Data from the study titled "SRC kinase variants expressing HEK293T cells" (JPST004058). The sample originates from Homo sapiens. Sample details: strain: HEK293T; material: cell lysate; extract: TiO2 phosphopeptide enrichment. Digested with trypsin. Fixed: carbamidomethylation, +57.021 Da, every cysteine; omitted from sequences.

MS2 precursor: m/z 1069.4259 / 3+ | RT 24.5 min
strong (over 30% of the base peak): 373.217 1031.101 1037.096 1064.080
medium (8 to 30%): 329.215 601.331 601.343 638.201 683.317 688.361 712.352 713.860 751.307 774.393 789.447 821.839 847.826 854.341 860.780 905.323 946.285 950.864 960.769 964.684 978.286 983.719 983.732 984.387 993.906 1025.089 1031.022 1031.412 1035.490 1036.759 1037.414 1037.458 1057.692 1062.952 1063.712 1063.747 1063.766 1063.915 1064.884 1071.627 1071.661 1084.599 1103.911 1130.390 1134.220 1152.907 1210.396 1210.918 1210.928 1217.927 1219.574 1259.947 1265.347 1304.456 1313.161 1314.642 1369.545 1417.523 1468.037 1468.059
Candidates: {"KVTSPSSSSSSS[+79.9663]SSDSES[+79.9663]DDEADVSEVTPR": "unlikely", "KVTSPSSSSSSSSSDS[+79.9663]ES[+79.9663]DDEADVSEVTPR": "unlikely", "KVTSPSSSSSSSSS[+79.9663]DSES[+79.9663]DDEADVSEVTPR": "unlikely", "KVTSPSSSSSSSS[+79.9663]SDSES[+79.9663]DDEADVSEVTPR": "unlikely"}
The doubt is over which residue is modified.
Measured neutral mass: 3205.256 Da
Identified fragments under the best match: 329.215 is b3 | 373.217 is y3 | 601.331 is y5 | 688.361 is y6 | 774.393 is b8 | 854.341 is b17^2 | 950.864 is y17-17^2 | 1035.490 is b11 | 1036.759 is precursor-98^3 | 1063.747 is precursor-17^3 | 1064.080 is precursor-17^3 isotope | 1103.911 is b22-98^2 | 1152.907 is b22^2 | 1210.396 is b23^2 | 1259.947 is b24^2 | 1417.523 is b27^2 | 1468.037 is b28^2